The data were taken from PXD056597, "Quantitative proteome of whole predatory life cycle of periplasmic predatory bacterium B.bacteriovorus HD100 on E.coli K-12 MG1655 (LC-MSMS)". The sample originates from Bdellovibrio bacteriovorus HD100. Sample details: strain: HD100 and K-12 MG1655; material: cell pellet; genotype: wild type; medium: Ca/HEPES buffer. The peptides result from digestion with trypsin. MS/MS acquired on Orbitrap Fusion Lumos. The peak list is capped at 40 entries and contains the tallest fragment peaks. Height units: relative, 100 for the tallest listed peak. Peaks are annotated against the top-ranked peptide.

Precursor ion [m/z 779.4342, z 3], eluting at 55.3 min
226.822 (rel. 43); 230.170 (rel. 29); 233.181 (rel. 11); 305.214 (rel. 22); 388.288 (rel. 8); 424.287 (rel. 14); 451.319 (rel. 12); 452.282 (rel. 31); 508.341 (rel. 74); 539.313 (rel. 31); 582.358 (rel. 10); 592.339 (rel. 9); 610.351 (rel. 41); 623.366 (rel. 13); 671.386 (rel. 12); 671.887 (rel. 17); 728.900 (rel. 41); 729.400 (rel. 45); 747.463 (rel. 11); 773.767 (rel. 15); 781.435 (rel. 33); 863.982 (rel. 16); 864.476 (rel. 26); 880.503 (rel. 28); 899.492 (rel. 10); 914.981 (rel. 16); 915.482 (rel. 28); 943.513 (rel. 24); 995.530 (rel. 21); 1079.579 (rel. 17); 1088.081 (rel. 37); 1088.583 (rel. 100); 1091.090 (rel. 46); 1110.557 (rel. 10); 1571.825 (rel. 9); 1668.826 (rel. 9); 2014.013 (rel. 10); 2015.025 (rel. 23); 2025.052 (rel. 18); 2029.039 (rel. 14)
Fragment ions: 305.214 -> cleaved tag | 424.287 -> a1 | 451.319 -> y1 | 452.282 -> b1 | 508.341 -> y2 | 539.313 -> b2 | 582.358 -> a3 | 592.339 -> b3-H2O | 610.351 -> b3 | 623.366 -> y3 | 671.386 -> b7²⁺ | 671.887 -> b7²⁺ isotope | 728.900 -> b8²⁺ | 729.400 -> b8²⁺ isotope | 781.435 -> y5 | 863.982 -> y11²⁺ | 864.476 -> y11²⁺ isotope | 880.503 -> y6 | 899.492 -> y12²⁺ | 914.981 -> b12²⁺ | 915.482 -> b12²⁺ isotope | 995.530 -> y7 | 1110.557 -> y8
Call: [TMTpro]-FSAPSK[TMTpro]DDVGTDGK[TMTpro]
Confidence: 0.99
Molecular formula: C84[13C]21H169N19[15N]6O33; Mass error: -1.4 ppm; Explained intensity: 57%; Backbone bonds with an ion: 10 of 13; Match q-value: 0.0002; Protein match: VWFA domain-containing protein (Bd0625, Q6MQ58); Neutral mass: 2335.281 Da; Order not shown by the fragments: P4-K6, G10-T11